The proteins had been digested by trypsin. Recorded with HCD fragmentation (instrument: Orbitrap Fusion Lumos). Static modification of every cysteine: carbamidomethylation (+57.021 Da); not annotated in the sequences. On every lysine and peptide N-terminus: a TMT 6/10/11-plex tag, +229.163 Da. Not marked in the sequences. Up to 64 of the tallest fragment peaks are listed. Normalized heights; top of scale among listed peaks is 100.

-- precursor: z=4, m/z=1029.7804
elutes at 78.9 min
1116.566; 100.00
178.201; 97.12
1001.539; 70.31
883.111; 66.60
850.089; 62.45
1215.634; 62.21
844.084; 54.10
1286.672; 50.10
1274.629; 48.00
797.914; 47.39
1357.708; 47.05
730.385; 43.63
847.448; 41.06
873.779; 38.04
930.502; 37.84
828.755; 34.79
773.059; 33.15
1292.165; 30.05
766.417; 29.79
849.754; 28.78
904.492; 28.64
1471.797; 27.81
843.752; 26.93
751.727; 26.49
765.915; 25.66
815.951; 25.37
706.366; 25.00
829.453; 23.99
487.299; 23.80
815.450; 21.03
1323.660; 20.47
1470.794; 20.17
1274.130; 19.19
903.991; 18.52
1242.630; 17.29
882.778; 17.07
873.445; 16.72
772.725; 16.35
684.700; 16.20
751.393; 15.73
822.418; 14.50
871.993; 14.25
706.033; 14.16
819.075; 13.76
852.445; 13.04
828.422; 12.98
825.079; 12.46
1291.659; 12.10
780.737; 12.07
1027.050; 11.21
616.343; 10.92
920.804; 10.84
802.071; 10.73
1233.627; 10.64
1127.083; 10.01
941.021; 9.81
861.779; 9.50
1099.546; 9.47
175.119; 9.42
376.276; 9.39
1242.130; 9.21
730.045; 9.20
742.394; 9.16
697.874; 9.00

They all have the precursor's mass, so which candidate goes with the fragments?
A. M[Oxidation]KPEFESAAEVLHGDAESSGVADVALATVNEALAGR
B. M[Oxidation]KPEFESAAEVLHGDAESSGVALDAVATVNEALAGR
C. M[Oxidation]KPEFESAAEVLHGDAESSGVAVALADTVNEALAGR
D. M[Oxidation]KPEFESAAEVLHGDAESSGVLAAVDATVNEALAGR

M[Oxidation]KPEFESAAEVLHGDAESSGVLAAVDATVNEALAGR, option D. b and y ions matched in the spectrum: 18 for A, 19 for B, 18 for C and 22 for D.

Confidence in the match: 99%
Identified fragments:
175.119	y1
487.299	y5
616.343	y6
697.874	b8²⁺
706.033	b15³⁺
706.366	b15³⁺ isotope
730.385	y7
772.725	b17³⁺
773.059	b17³⁺ isotope
797.914	b10²⁺
829.453	y8
847.448	b11²⁺
849.754	b20³⁺
850.089	b20³⁺ isotope
882.778	b21³⁺
903.991	b12²⁺
904.492	b12²⁺ isotope
930.502	y9
1001.539	y10
1099.546	y11-NH3
1116.566	y11
1215.634	y12
1274.130	b20²⁺
1274.629	b20²⁺ isotope
1286.672	y13
1323.660	b21²⁺
1357.708	y14
1470.794	y15
1471.797	y15 isotope